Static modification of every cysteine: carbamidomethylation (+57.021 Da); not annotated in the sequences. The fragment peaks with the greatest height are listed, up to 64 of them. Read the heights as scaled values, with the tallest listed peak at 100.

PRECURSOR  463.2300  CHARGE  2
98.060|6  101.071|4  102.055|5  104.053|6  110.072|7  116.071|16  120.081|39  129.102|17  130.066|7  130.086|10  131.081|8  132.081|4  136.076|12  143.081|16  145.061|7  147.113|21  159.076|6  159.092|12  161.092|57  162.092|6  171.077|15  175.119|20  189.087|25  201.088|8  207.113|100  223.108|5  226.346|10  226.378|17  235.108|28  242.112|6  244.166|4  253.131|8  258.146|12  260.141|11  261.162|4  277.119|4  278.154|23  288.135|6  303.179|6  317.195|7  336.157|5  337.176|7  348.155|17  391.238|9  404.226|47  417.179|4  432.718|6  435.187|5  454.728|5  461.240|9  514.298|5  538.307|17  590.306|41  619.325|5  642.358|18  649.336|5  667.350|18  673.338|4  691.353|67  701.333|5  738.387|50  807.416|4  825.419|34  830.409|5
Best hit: SFTWSAAR - secure
PTMs: none
Molecular formula: C42H60N12O12
Theoretical neutral mass: 924.4454 Da
Precursor mass error: +0.1 ppm
Share of listed intensity explained: 38%
Protein: Protein FAM83G (FAM83G, A6ND36)
Position in protein: 272-279
Taxon: Homo sapiens
Peak assignments:
98.060|6(none)  101.071|4(none)  102.055|5(none)  104.053|6(none)  110.072|7(none)  116.071|16(none)  120.081|39(immonium F)  129.102|17(none)  130.066|7(none)  130.086|10(none)  131.081|8(none)  132.081|4(none)  136.076|12(none)  143.081|16(none)  145.061|7(none)  147.113|21(none)  159.076|6(none)  159.092|12(immonium W)  161.092|57(none)  162.092|6(none)  171.077|15(none)  175.119|20(y1)  189.087|25(none)  201.088|8(none)  207.113|100(a2)  223.108|5(none)  226.346|10(none)  226.378|17(none)  235.108|28(b2)  242.112|6(none)  244.166|4(none)  253.131|8(none)  258.146|12(none)  260.141|11(none)  261.162|4(none)  277.119|4(none)  278.154|23(none)  288.135|6(none)  303.179|6(none)  317.195|7(y3)  336.157|5(b3)  337.176|7(y6-H2O 2+)  348.155|17(none)  391.238|9(none)  404.226|47(y4)  417.179|4(none)  432.718|6(none)  435.187|5(none)  454.728|5(none)  461.240|9(none)  514.298|5(none)  538.307|17(none)  590.306|41(y5)  619.325|5(none)  642.358|18(none)  649.336|5(none)  667.350|18(none)  673.338|4(y6-H2O)  691.353|67(y6)  701.333|5(none)  738.387|50(none)  807.416|4(none)  825.419|34(none)  830.409|5(none)

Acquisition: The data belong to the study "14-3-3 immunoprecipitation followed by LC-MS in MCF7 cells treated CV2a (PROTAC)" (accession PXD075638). Organism of origin: Homo sapiens. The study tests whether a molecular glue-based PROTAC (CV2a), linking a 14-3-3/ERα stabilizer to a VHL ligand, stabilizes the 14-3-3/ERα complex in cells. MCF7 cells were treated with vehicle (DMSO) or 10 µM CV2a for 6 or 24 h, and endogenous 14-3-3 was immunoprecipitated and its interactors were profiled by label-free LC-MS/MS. Experimental condition: strain: MCF7; material: cells; extract: pan-14-3-3 immunoprecipitation. Enzymatic digestion was performed using trypsin. For these measurements the instrument was Orbitrap Exploris 480 and fragmentation was done by HCD.